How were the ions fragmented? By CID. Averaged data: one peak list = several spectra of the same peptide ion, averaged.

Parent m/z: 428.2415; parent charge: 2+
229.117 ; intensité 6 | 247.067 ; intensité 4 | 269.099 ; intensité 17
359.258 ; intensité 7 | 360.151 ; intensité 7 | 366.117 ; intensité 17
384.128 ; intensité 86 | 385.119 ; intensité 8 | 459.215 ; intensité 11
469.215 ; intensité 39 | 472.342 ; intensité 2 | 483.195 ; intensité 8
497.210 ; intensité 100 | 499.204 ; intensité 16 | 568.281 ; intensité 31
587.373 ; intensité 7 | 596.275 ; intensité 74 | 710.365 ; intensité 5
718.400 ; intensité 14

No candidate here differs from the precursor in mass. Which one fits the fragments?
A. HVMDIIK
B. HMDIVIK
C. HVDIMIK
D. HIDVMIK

B, peptide HMDIVIK. Matched b and y ions per candidate: 3 for A, 8 for B, 2 for C and 2 for D.

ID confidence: confident, 99%
Fragment matches: 229.117 [DI internal] | 247.067 [MD internal] | 269.099 [b_2+] | 359.258 [y_3+] | 360.151 [MDI internal] | 366.117 [b_3-H2O+] | 384.128 [b_3+] | 459.215 [MDIV internal] | 469.215 [a_4+] | 472.342 [y_4+] | 497.210 [b_4+] | 568.281 [a_5+] | 587.373 [y_5+] | 596.275 [b_5+] | 718.400 [y_6+]